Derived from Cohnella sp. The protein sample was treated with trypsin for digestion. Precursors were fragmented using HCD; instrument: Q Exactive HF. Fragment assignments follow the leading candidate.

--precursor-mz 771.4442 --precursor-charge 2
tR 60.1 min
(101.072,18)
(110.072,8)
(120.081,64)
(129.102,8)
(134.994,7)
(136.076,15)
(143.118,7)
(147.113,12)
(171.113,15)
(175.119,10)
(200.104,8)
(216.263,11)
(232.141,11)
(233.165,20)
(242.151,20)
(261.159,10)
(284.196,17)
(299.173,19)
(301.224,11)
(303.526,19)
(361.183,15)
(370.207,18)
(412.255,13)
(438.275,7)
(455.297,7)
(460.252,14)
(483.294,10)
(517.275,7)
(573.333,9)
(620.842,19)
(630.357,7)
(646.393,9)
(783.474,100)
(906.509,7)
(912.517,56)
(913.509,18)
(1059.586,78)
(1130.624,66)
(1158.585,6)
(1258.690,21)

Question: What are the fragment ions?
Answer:
175.119,y1
232.141,y2
361.183,y3
460.252,y4
573.333,y5
783.474,y7
912.517,y8
1059.586,y9
1130.624,y10
1258.690,y11
171.113,b2
284.196,b3
412.255,b4
483.294,b5
630.357,b6
620.842,y11-H2O++
143.118,a2
455.297,a5
200.104,internal QA
242.151,internal IQ
299.173,internal GIQ
370.207,internal GIQA
101.072,immonium Q
120.081,immonium F

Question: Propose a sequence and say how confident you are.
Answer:
1) LGIQAFEPILVEGR 0.99

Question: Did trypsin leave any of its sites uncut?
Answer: No missed sites.

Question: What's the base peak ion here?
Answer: Ion: y7. m/z: 783.474. Corresponds to the last 7 residues (PILVEGR), charge 1+.

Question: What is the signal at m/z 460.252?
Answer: The ion y4 accounts for m/z 460.252: the last 4 residues (VEGR), charge 1+.

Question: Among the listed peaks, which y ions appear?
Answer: y1, y2, y3, y4, y5, y7, y8, y9, y10 and y11.